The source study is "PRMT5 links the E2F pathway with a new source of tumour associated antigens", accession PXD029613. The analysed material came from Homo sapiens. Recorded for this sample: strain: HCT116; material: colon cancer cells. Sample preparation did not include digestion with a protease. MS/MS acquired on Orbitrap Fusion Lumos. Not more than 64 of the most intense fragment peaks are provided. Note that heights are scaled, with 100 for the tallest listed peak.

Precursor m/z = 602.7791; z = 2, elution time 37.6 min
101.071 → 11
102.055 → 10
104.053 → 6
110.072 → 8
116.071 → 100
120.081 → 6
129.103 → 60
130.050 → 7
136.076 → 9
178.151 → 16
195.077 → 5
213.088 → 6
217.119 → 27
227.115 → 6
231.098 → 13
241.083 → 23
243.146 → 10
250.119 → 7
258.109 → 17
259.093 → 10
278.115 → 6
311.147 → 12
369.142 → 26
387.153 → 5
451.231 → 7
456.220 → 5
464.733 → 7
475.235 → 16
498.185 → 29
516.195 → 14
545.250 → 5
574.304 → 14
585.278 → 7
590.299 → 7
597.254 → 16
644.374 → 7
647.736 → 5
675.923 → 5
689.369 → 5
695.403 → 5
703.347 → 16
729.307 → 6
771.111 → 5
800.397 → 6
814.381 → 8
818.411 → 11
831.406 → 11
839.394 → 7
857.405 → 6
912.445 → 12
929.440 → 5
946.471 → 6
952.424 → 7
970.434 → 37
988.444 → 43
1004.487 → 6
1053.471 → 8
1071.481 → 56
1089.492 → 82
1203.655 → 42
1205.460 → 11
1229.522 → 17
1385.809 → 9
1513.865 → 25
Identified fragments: 101.071 = imm. Q | 102.055 = a1 | 104.053 = imm. M | 116.071 = y1 | 217.119 = y2 | 231.098 = a2 | 241.083 = b2-18 | 243.146 = int. NK | 258.109 = int. EQ | 259.093 = b2 | 369.142 = b3-18 | 387.153 = b3 | 464.733 = y8-18^2 | 475.235 = int. NKMT | 498.185 = b4-18 | 516.195 = b4 | 545.250 = b9^2 | 590.299 = y5 | 597.254 = b5-18 | 689.369 = y6 | 729.307 = b6 | 800.397 = y7-18 | 818.411 = y7 | 839.394 = b7-18 | 857.405 = b7 | 929.440 = y8-17 | 946.471 = y8 | 970.434 = b8-18 | 988.444 = b8 | 1071.481 = b9-18 | 1089.492 = b9
Best hit: EEQEVNKMTP
Posterior probability: 99%
Mods: none
Calculated mass: 1203.5442 Da
Error: -0.4 ppm
Bond coverage: 8 of 9
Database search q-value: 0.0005
Observed mass: 1203.544 Da
Order taken from the database: none